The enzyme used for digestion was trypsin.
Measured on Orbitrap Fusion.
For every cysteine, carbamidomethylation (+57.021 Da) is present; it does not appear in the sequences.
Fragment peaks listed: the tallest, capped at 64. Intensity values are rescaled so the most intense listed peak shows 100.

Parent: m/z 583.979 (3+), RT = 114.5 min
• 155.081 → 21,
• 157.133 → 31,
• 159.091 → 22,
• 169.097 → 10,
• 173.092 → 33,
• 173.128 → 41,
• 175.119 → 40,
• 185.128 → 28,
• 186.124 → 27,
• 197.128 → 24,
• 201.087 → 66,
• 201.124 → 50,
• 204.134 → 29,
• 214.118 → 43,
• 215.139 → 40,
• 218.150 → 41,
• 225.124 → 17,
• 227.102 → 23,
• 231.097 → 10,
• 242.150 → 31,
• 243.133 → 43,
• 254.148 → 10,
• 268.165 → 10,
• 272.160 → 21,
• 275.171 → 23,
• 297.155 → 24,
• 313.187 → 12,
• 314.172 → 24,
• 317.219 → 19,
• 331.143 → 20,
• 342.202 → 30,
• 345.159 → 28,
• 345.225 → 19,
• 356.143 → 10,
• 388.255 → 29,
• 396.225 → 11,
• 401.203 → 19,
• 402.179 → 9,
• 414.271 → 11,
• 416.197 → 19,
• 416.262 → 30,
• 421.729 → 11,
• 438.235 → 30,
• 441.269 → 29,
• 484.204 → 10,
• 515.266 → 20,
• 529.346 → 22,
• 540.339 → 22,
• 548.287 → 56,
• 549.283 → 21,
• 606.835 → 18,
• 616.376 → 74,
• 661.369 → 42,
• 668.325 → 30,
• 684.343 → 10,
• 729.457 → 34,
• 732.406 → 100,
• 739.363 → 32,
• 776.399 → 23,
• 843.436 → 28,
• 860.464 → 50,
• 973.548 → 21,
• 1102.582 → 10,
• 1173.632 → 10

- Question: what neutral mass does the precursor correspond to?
  With 1.00728 as the proton mass, (m/z − 1.00728) × 3 = 1748.915 Da.

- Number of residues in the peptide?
  17 residues in total.

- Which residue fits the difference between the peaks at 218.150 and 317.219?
  The residue mass of valine (V) is 99.068, which matches the gap of 99.069.

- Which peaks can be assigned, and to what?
  y2 +AK at 218.150; y3 +V at 317.219; y4 +A at 388.255; y5 +C at 548.287; y6 +L at 661.369; y7 +A at 732.406; y8 +Q at 860.464; y9 +L at 973.548; y10 +E at 1102.582; y11 +A at 1173.632; b3 +GGV at 214.118; y2-NH3 at 201.124; y8-NH3 at 843.436; a3 at 186.124; internal-AVA at 242.150; internal-SIA-H2O at 254.148; internal-SIA at 272.160; internal-LQA at 313.187; internal-IAE at 314.172; internal-CAV at 331.143; internal-ALC at 345.159; internal-SIAE at 401.203; internal-CAVA at 402.179; internal-ALCA at 416.197

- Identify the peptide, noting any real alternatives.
  GGVYSIAELQALCAVAK [0.99]
Further peaks fit a co-eluting peptide: IEVVVPEEQLSLAIGR (3+), giving y1 at 175.119; b2 at 243.133; b3 at 342.202; y3 at 345.225; y4 at 416.262; b4 at 441.269; y5 at 529.346; b5 at 540.339; y6 at 616.376; y7 at 729.457